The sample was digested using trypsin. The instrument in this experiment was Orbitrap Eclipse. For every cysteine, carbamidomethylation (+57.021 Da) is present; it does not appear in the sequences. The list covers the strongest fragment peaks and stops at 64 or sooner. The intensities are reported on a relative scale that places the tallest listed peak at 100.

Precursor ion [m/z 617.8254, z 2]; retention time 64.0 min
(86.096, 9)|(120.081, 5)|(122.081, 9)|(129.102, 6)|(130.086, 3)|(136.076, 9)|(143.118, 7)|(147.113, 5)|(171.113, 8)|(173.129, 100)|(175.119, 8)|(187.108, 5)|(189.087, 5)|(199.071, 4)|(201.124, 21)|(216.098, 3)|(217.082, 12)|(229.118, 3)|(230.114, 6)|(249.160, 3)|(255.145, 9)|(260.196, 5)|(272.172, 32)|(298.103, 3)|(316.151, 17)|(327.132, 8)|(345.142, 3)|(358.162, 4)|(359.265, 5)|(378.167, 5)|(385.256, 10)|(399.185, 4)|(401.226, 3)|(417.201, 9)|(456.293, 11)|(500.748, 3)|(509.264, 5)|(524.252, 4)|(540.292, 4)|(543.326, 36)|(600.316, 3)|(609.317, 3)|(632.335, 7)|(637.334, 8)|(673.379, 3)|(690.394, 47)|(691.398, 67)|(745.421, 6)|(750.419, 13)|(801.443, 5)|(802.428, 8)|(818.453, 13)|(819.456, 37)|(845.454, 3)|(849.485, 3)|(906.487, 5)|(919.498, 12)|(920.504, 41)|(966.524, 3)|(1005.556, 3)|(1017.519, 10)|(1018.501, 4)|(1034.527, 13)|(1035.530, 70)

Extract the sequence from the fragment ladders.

The neutral mass of the precursor (m/z 617.8254, 2+) is 1233.636 Da.

Reading from the C-terminal end, the y series starts at water plus a proton (19.018):
y1 175.119: +156.101 = R
y2 272.172: +97.053 = P
y3 385.256: +113.084 = L/I
y4 456.293: +71.037 = A
y5 543.326: +87.033 = S
y6 690.394: +147.068 = F
y7 818.453: +128.059 = Q
y8 919.498: +101.045 = T
y9 1034.527: +115.029 = D
Subtracting the last y ion from MH+: 200.12 = a gap that may be L/I + S, or T + V (this step gives no order)

b-ion series, N-terminus onward, starting at 1.007 (a proton):
b2 201.124: +200.117 = a gap that may be L/I + S, or T + V (this step gives no order)
b3 316.151: +115.027 = D
b4 417.201: +101.050 = T

That gives [200.117]DTQFSALPR; these steps do not settle the rest. L is written for L/I.

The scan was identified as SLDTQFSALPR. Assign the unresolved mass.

200.117: SL, 200.116 by calculation
The whole peptide comes to 1233.635 Da, against 1233.636 measured.

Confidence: 99%
Marked peaks: 175.119 = y1; 272.172 = y2; 385.256 = y3; 456.293 = y4; 543.326 = y5; 690.394 = y6; 818.453 = y7; 919.498 = y8; 1034.527 = y9; 201.124 = b2; 316.151 = b3; 417.201 = b4; 255.145 = y2-NH3; 399.185 = b4-H2O; 173.129 = a2; 609.317 = prec-NH3++; 189.087 = internal DT-CO; 199.071 = internal DT-H2O; 217.082 = internal DT; 229.118 = internal LD; 230.114 = internal TQ; 327.132 = internal DTQ-H2O; 345.142 = internal DTQ; 86.096 = imm(L/I); 120.081 = imm(F)